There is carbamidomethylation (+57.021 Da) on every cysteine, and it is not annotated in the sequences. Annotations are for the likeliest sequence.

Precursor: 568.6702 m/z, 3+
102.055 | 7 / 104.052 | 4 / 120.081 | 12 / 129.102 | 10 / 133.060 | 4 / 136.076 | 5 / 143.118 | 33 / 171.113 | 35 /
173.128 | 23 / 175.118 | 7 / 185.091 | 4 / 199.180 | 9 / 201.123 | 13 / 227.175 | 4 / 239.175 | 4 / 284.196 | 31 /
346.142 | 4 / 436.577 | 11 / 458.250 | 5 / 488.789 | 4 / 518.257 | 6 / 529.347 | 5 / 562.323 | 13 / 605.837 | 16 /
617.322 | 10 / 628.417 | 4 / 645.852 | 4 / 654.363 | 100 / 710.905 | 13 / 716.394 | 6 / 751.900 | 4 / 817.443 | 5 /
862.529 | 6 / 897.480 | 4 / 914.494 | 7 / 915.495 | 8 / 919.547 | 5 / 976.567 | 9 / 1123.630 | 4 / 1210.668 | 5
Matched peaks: y1 (175.118); y4 (529.347); y5 (628.417); y7 (862.529); y8 (919.547); y9 (976.567); y9^2+ (488.789); y10 (1123.630); y10^2+ (562.323); y11 (1210.668); y11^2+ (605.837); y12^2+ (654.363); y13^2+ (710.905); b2 (171.113); b3 (284.196); y12-17^2+ (645.852); a2 (143.118); int PS (185.091); int LL-28 (199.180); int LL (227.175); F immonium (120.081)
ID: AVLLPSFGGPHVLQLR (prob. 99%)
Theoretical neutral mass: 1702.9883 Da; Precursor error: +0.3 ppm; Share of listed intensity explained: 70%; Bond coverage: 11 of 15; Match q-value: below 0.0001

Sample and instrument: The sample was digested using trypsin. Precursors were fragmented using HCD; instrument: Orbitrap Exploris 480.